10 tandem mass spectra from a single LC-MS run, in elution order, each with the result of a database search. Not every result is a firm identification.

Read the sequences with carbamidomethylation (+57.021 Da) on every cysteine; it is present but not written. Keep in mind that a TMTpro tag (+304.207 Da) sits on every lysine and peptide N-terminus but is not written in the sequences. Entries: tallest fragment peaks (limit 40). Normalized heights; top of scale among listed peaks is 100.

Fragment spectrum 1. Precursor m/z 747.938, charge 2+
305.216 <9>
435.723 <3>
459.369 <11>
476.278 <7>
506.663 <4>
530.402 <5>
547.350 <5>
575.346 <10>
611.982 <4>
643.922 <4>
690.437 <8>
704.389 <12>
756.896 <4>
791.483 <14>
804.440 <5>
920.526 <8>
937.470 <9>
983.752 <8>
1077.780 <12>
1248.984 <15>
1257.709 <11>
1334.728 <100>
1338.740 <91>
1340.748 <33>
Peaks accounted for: no assignments
Candidate: unknown

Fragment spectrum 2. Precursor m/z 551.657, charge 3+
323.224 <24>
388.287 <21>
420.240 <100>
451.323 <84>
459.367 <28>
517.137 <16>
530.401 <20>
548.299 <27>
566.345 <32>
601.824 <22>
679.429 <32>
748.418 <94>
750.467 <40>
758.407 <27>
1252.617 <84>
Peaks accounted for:
451.323,y1 +K
566.345,y2 +D
679.429,y3 +L
750.467,y4 +A
420.240,b1 +D
548.299,b2 +Q
601.824,b8++
758.407,b4-NH3
Candidate: DQARQALDK
Confidence: 0.98
Not ruled out: n/a
Elemental formula: C58[13C]14H123N17[15N]4O22 | Explained intensity: 56%

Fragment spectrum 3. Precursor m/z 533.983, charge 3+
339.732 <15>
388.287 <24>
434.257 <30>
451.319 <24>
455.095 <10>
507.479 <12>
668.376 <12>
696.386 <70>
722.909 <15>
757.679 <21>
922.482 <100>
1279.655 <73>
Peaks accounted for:
451.319,y1 +K
339.732,y3++ +AR
434.257,b1 +E
696.386,b3 +VY
922.482,b5 +PE
Candidate: EVYPEARK
Confidence: 0.70
Not ruled out: n/a

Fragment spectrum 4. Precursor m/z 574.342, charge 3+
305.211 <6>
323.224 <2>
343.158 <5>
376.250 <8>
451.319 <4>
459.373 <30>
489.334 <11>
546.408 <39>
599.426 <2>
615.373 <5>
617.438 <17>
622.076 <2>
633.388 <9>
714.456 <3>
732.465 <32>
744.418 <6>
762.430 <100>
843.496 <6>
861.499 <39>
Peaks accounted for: no assignments
Candidate: no confident match

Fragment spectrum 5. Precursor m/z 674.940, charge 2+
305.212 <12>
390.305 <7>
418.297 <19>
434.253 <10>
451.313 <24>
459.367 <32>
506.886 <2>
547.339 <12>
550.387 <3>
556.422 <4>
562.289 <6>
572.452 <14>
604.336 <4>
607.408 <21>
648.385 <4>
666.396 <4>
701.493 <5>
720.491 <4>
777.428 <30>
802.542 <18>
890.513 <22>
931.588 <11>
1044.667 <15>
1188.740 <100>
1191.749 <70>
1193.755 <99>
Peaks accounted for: no assignments
Candidate: unidentified

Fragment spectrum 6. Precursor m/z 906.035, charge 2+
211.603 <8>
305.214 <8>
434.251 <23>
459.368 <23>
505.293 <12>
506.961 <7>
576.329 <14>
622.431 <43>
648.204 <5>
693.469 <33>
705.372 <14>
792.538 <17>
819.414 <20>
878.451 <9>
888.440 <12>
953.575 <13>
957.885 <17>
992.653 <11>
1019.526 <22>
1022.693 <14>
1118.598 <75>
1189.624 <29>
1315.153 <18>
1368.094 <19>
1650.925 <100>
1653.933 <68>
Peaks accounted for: no assignments
Candidate: unidentified

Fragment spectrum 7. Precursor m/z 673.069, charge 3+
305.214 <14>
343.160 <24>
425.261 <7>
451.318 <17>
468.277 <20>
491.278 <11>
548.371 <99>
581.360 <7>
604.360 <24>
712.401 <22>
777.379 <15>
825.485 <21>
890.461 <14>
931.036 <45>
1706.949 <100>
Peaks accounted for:
451.318,y1 +K
548.371,y2 +P
468.277,b1 +Y
581.360,b2 +I
712.401,b3 +M
825.485,b4 +I
305.214,cleaved tag
Candidate: YIMIFRNQVPK
Confidence: 0.95
Not ruled out: n/a
Elemental formula: C82[13C]14H155N19[15N]4O21S | Explained intensity: 45%

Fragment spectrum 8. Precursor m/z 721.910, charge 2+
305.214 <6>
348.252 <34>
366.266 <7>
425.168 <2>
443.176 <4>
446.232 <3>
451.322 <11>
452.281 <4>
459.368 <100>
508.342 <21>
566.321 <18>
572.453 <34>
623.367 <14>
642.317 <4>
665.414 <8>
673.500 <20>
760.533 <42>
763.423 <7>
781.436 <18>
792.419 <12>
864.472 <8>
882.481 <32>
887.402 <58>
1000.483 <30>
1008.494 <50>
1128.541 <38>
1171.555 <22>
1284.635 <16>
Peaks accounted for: no assignments
Candidate: unassigned

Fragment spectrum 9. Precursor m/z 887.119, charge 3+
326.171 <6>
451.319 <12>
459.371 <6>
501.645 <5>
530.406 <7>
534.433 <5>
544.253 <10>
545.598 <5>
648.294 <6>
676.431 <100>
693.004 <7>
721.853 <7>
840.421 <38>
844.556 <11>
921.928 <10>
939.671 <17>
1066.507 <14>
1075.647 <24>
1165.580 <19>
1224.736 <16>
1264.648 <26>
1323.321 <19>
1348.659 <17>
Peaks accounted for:
451.319,y1 +K
676.431,y3 +PQ
840.421,b4
1066.507,b6 +PE
1165.580,b7 +V
1264.648,b8 +V
326.171,int. PEV
Candidate: YEGWPEVVEMEGCIPQK
Confidence: 0.90
Not ruled out: n/a
Elemental formula: C107[13C]14H185N23[15N]4O35S2 | Explained intensity: 56%

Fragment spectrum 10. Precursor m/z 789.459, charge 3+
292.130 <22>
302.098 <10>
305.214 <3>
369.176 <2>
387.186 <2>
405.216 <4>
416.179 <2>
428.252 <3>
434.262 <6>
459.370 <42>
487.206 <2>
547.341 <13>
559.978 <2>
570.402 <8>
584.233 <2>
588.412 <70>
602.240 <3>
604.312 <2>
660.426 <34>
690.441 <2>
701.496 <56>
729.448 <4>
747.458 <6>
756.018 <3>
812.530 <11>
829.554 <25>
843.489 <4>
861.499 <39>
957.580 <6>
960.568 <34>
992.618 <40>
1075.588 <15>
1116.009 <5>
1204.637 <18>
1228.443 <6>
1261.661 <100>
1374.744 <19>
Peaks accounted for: no assignments
Candidate: no peptide assigned

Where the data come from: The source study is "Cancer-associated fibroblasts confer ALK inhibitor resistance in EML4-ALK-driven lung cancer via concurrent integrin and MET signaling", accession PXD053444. The sample was obtained from Homo sapiens. Urea lysis, reduction/alkylation, Lys-C digestion, TMTpro 16-plex labelling, pooling, high-pH reversed-phase fractionation into 24 concatenated fractions; nanoLC C18 120-min gradient, Q Exactive HF-X, top-20 DDA. Sample conditions: run type: fraction series; extract: whole proteome (no phospho-enrichment); tmt channels: vehicle (DMSO) or ALK inhibitor (AL1), monoculture or coculture with fibroblasts, 4 replicates each; fraction: 12.